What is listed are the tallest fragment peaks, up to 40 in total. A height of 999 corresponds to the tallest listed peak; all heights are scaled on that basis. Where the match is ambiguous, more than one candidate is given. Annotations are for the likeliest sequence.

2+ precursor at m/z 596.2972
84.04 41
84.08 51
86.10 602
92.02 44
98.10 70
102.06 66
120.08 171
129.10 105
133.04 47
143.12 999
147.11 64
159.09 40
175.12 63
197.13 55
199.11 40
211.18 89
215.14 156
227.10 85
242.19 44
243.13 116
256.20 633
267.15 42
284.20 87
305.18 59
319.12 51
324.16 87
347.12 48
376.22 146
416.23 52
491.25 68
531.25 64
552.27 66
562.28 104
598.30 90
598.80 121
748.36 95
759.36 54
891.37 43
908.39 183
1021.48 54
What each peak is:
y1	147.11
y3	305.18
y4	376.22
y5	491.25
y6	562.28
y7	748.36
y8	908.39
y9	1021.48
b2	284.20
y1-H2O	129.10
y8-NH3	891.37
a1	143.12
a2	256.20
internal C(cam)W-CO	319.12
internal C(cam)W	347.12
K-NH3 immonium	84.08
L/I immonium	86.10
C(cam) immonium	133.04
W immonium	159.09
Proposed peptide: (cam)-LLC(cam)WADAGTK (confidence 85%)
Mods: carbamidomethylation on the N-terminus and carbamidomethylation on C3
Molecular formula: C52H82N14O16S
Theoretical neutral mass: 1190.5754 Da
Precursor error: +3.7 ppm
Matched intensity: 68%
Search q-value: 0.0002
Measured neutral mass: 1190.580 Da
Order not shown by the fragments: G8-T9

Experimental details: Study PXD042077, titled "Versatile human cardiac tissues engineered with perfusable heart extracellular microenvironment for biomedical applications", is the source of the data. Organism(s): Sus scrofa domesticus. Digestion of the proteins employed trypsin. The fragmentation method was HCD, and the measurements were made on Q Exactive HF.